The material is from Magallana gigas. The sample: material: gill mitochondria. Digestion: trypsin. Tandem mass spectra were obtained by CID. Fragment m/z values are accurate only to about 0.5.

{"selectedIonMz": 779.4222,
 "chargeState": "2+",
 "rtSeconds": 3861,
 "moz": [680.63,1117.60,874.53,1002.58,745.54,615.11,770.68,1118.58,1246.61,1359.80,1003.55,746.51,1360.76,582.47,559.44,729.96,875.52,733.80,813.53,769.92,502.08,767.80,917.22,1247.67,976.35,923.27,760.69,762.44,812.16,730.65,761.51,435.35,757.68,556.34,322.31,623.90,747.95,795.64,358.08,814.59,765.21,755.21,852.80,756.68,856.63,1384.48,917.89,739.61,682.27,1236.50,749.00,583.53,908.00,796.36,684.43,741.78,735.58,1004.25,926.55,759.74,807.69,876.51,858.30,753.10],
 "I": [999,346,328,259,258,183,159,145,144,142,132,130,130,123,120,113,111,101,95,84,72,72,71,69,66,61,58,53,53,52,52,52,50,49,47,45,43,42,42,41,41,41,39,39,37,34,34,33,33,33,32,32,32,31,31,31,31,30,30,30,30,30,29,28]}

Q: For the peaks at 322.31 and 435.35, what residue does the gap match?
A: Between the peaks lies a gap of 113.04, matching leucine or isoleucine (L/I), for which the residue mass is 113.08.

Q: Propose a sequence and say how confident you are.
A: VVLEDKEYFLFR (very strong, 99%)

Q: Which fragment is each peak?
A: 322.31 = y2; 435.35 = y3; 582.47 = y4; 745.54 = y5; 874.53 = y6; 1002.58 = y7; 1117.60 = y8; 559.44 = y8²⁺; 1246.61 = y9; 623.90 = y9²⁺; 1359.80 = y10; 680.63 = y10²⁺; 729.96 = y11²⁺; 556.34 = b5; 684.43 = b6; 813.53 = b7; 615.11 = y9-H2O²⁺; 795.64 = b7-H2O; 770.68 = parent-H2O²⁺; 583.53 = y4+i; 746.51 = y5+i; 814.59 = b7+i; 875.52 = y6+i; 1003.55 = y7+i; 1118.58 = y8+i; 1247.67 = y9+i; 1360.76 = y10+i

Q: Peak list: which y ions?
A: y2, y3, y4, y5, y6, y7, y8, y9, y10 and y11.

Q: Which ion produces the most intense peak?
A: Identity of m/z 680.63: y10²⁺ - the last 10 residues (LEDKEYFLFR), charge 2+.

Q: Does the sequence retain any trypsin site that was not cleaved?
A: Missed cleavage count: 1; located after K6.

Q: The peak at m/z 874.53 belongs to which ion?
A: The signal at m/z 874.53 corresponds to y6, namely the last 6 residues (EYFLFR), charge 1+.